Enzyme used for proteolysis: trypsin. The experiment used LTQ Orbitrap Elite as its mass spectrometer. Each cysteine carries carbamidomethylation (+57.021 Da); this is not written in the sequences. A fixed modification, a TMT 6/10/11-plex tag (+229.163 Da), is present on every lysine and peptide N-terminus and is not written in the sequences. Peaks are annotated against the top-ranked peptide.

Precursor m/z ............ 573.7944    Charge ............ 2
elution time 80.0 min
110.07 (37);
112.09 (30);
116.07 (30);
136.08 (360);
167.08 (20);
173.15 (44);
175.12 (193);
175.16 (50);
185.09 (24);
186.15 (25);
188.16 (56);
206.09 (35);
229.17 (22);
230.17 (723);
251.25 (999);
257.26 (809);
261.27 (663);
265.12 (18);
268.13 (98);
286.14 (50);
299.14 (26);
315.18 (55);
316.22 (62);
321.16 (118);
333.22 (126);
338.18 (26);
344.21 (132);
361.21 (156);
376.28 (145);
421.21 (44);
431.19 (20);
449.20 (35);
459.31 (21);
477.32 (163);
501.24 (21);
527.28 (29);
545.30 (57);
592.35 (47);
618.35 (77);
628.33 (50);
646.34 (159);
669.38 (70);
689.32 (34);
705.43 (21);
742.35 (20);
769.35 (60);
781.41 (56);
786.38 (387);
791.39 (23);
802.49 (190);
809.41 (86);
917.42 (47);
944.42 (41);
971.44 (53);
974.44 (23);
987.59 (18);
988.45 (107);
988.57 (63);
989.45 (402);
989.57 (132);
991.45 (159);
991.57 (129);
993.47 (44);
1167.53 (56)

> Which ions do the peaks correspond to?
175.12,y1
338.18,y2
501.24,y3
689.32,y5
786.38,y6
361.21,b1
545.30,b3
646.34,b4
809.41,b5
321.16,y2-NH3
769.35,y6-NH3
527.28,b3-H2O
628.33,b4-H2O
791.39,b5-H2O
333.22,a1
618.35,a4
781.41,a5
268.13,int. PST-H2O
286.14,int. PST
449.20,int. PSTY
112.09,imm R-NH3
136.08,imm Y
230.17,cleaved tag

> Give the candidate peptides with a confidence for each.
MPSTYYR (secure, 99%)

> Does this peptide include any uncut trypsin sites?
Zero.

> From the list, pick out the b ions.
b1, b3, b4 and b5.